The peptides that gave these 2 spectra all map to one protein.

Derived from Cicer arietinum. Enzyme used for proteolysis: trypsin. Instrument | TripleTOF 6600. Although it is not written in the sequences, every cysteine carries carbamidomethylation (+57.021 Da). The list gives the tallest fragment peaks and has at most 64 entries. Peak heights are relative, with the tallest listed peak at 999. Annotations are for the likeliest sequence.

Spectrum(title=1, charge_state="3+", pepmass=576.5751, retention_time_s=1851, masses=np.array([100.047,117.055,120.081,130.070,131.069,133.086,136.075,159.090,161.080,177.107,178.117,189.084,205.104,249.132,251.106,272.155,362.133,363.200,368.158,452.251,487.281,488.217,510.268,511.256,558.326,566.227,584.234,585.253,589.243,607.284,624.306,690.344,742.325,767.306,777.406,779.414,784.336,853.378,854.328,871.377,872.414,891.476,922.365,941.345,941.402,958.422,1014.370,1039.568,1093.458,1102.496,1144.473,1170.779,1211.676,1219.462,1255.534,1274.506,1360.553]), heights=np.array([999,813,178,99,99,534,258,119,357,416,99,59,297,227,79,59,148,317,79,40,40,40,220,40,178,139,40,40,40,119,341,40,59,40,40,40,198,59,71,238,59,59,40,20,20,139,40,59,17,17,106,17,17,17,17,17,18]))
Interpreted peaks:
- y3, 363.200
- y4, 510.268
- y5, 624.306
- y6, 784.336
- y7, 871.377
- y8, 958.422
- y9, 1144.473
- y11, 1360.553
- b3, 368.158
- b5, 584.234
- y5-NH3, 607.284
- y6-NH3, 767.306
- y7-H2O, 853.378
- y10-H2O, 1255.534
- b5-H2O, 566.227
- Imm-F, 120.081
- Imm-Y, 136.075
- Imm-W, 159.090
Proposed sequence: GFYSEWSSCNFSTR - 99%

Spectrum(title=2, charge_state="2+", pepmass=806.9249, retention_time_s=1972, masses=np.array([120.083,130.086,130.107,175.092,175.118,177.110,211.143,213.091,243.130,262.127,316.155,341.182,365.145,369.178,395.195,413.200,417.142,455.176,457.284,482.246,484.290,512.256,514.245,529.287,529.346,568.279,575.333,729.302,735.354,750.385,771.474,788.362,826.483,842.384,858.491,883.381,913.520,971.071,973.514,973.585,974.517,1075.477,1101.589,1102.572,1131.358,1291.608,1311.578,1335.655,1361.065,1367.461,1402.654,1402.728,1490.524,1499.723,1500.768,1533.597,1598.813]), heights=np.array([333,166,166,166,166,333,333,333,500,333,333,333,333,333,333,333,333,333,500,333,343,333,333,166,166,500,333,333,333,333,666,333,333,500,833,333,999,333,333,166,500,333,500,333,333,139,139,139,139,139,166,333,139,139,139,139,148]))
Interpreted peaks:
- y5, 575.333
- y7, 771.474
- y8, 858.491
- y9, 973.514
- y10, 1101.589
- y13, 1402.728
- y14++, 750.385
- b2, 211.143
- b4, 413.200
- b8, 842.384
- y1-NH3, 130.086
- b4-H2O, 395.195
- b13-H2O, 1335.655
Proposed sequence: LPDSVQDSPVSDLLK - 99%

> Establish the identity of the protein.
Poly [ADP-ribose] polymerase (LOC101514608, A0A1S2YKV2).

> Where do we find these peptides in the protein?
GFYSEWSSCNFSTR (129-142), LPDSVQDSPVSDLLK (153-167).

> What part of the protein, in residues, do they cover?
Coverage = 29/811 residues = 4%.